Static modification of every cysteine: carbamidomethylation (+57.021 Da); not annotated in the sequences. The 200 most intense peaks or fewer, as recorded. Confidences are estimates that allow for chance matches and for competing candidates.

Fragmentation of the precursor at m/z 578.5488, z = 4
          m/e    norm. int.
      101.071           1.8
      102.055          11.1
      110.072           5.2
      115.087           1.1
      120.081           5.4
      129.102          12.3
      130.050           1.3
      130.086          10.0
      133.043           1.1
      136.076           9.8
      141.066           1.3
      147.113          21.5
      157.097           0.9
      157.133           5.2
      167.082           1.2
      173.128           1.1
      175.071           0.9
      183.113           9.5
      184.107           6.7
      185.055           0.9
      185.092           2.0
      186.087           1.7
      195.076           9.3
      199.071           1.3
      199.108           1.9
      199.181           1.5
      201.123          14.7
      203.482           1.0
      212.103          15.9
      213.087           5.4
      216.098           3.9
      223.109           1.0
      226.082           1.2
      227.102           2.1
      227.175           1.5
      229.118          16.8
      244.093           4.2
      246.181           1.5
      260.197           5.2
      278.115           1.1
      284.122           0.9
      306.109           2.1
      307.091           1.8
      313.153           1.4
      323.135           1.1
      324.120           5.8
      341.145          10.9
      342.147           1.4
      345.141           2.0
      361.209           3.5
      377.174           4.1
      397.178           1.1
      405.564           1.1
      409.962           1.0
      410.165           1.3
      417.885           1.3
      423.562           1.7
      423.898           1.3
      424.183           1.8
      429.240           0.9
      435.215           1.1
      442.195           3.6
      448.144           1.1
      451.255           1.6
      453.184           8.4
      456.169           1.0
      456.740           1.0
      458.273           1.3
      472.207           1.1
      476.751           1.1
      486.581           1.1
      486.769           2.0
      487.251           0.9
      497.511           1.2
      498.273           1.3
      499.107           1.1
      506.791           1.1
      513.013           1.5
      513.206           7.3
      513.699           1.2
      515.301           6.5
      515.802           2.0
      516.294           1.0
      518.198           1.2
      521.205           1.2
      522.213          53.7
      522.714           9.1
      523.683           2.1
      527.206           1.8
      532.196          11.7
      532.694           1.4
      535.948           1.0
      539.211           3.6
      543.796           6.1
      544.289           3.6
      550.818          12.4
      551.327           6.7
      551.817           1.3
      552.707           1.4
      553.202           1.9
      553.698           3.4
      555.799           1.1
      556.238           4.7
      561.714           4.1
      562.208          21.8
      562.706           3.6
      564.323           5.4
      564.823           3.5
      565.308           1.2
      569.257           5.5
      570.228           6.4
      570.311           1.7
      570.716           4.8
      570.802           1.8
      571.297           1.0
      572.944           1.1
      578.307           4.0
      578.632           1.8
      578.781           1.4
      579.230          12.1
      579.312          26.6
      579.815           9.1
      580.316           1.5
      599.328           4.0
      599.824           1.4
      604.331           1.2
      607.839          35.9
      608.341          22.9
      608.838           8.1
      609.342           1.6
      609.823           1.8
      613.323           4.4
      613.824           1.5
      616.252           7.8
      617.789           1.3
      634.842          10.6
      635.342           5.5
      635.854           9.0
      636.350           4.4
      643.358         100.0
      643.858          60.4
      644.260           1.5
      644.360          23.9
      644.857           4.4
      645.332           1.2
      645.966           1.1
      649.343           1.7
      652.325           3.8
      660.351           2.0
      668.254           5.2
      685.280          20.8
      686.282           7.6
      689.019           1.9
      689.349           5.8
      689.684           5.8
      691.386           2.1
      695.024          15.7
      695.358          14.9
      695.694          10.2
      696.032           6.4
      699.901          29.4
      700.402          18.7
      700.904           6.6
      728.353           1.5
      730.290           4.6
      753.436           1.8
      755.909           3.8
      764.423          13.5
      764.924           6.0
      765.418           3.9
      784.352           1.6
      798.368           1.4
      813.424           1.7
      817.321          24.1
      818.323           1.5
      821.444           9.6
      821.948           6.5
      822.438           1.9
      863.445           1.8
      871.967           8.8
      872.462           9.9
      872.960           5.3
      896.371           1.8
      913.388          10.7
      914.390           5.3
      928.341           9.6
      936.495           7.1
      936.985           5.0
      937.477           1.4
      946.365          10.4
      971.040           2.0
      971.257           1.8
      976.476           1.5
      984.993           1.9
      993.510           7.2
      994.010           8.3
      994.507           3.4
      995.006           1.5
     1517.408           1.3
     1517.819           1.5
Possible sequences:
- LDPNETNEIANANSRQQIRK, 0.99
Molecular formula: C94H159N33O35
Calculated mass: 2310.1676 Da
Precursor mass error: -0.7 ppm
Matched intensity: 59%
Source protein: Large ribosomal subunit protein eL19 (RPL19, P84098)
Residues: 24-43
Neutral mass: 2310.166 Da
Annotation: 147.113 y1, 458.273 y7 2+, 515.301 y8 2+, 550.818 y9 2+, 607.839 y10 2+, 405.564 y10 3+, 643.358 y11 2+, 429.240 y11 3+, 699.901 y12 2+, 764.423 y13 2+, 821.444 y14 2+, 871.967 y15 2+, 936.495 y16 2+, 993.510 y17 2+, 695.024 y18 3+, 229.118 b2, 569.257 b5, 784.352 b7, 913.388 b8, 129.102 y1-H2O, 130.086 y1-NH3, 506.791 y8-NH3 2+, 599.328 y10-NH3 2+, 634.842 y11-NH3 2+, 691.386 y12-NH3 2+, 755.909 y13-NH3 2+, 984.993 y17-NH3 2+, 896.371 b8-NH3, 201.123 a2, 184.107 PN-CO internal, 185.092 DP-CO internal, 186.087 AN internal, 212.103 PN internal, 213.087 DP internal, 216.098 TN internal, 226.082 NE-H2O internal, 244.093 NE internal, 323.135 PNE-H2O internal, 341.145 PNE internal, 345.141 NET internal, 442.195 PNET internal, 456.169 DPNE internal, 556.238 PNETN internal, 685.280 PNETNE internal, 101.071 imm. Q, 102.055 imm. E, 342.147 PNE internal M+1, 515.802 y8 2+ M+1, 599.824 y10-NH3 2+ M+1, 608.341 y10 2+ M+1, 608.838 y10 2+ M+2, 609.342 y10 2+ M+3, 635.342 y11-NH3 2+ M+1, 643.858 y11 2+ M+1, 644.360 y11 2+ M+2, 644.857 y11 2+ M+3, 686.282 PNETNE internal M+1, 695.358 y18 3+ M+1, 695.694 y18 3+ M+2, 696.032 y18 3+ M+3, 700.402 y12 2+ M+1, 700.904 y12 2+ M+2, 764.924 y13 2+ M+1, 821.948 y14 2+ M+1, 872.462 y15 2+ M+1, 872.960 y15 2+ M+2, 914.390 b8 M+1, 994.010 y17 2+ M+1, 994.507 y17 2+ M+2, 995.006 y17 2+ M+3

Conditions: The sample was taken from Homo sapiens. Acquired with HCD fragmentation.